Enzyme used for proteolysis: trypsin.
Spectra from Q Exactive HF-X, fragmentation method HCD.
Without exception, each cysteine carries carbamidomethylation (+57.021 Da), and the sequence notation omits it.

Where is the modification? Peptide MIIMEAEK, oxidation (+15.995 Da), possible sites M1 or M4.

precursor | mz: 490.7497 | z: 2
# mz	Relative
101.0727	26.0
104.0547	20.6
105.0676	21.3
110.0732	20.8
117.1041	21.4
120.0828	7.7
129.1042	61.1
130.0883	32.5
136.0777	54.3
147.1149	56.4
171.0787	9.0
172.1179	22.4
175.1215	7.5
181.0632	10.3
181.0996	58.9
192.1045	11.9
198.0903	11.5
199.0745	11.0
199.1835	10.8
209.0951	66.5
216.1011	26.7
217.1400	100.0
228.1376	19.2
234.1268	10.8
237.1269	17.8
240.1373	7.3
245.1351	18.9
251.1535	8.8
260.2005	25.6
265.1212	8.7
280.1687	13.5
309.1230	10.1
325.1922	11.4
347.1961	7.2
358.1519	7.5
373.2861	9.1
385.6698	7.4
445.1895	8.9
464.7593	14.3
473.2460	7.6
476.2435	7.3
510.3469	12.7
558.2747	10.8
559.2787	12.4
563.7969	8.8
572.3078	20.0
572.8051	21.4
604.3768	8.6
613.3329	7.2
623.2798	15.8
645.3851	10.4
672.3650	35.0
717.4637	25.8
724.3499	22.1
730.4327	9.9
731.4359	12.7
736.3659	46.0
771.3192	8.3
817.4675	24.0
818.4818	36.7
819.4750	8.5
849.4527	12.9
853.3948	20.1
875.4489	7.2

The residue carrying it is M4: MIIM(+15.99)EAEK. b2 at 245.1351, y5 at 623.2798 and y6 at 736.3659 will fit M4 but will not fit M1.

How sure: 0.99
Fragment matches: 104.0547 -> imm. M; 129.1042 -> y1-H2O; 130.0883 -> y1-NH3; 147.1149 -> y1; 217.1400 -> a2; 245.1351 -> b2; 347.1961 -> y3; 476.2435 -> y4; 559.2787 -> y5-CH4SO; 623.2798 -> y5; 672.3650 -> y6-CH4SO; 736.3659 -> y6; 849.4527 -> y7